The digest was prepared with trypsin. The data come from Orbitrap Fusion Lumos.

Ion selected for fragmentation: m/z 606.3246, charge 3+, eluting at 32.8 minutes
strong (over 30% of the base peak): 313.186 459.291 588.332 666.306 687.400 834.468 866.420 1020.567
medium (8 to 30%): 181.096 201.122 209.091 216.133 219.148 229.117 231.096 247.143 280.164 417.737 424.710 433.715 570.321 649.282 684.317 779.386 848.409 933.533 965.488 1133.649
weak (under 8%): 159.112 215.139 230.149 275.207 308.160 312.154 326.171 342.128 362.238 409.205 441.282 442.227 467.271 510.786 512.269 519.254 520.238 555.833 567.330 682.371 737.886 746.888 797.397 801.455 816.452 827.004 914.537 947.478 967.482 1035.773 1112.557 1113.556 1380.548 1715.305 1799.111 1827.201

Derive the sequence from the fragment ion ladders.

Neutral mass 1815.952 Da (precursor m/z 606.3246, 3+).

y series, C-terminal residue first, counted from water plus a proton (19.018):
y2 275.207: +256.189 = a mass that would fit K + K
y3 362.238: +87.031 = S
y4 459.291: +97.053 = P
y5 588.332: +129.041 = E
y6 687.400: +99.068 = V
y7 834.468: +147.068 = F
y8 933.533: +99.065 = V
y9 1020.567: +87.034 = S
y10 1133.649: +113.082 = L/I
MH+ - last y ion: 683.31 = a gap of unknown composition

b ladder, read from the N-terminal end, beginning with a proton (1.007):
b(n) 684.317: +683.310 = a gap of unknown composition
b(n) 797.397: +113.080 = L/I

What the steps support is [683.310]LSVFVEPS[256.189]; they leave the rest open. Each L may be isoleucine.

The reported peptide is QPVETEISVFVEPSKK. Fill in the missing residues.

QPVETE weighs 683.313, for the gap of 683.310.
KK weighs 256.190, for the gap of 256.189.
Peptide mass: 1815.962 Da (calculated).

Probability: 0.99
Assigned peaks:
internal IS	201.122
b2-NH3	209.091
internal SK	216.133
internal VF-CO	219.148
internal VE	229.117
y4 2+	230.149
internal ET	231.096
internal VF	247.143
y2	275.207
b3-NH3	308.160
internal PSK	313.186
internal PVE	326.171
y3	362.238
y7 2+	417.737
y4-H2O	441.282
internal EPSK	442.227
y4	459.291
y8 2+	467.271
y9 2+	510.786
y10 2+	567.330
y5-H2O	570.321
y5	588.332
b6-H2O	666.306
y12 2+	682.371
b6	684.317
y6	687.400
y13-H2O 2+	737.886
y13 2+	746.888
b7-H2O	779.386
b7	797.397
y7-H2O	816.452
y7	834.468
b8-H2O	866.420
y8	933.533
b9-H2O	965.488
y9	1020.567
b10-H2O	1112.557
b10-H2O M+1	1113.556
y10	1133.649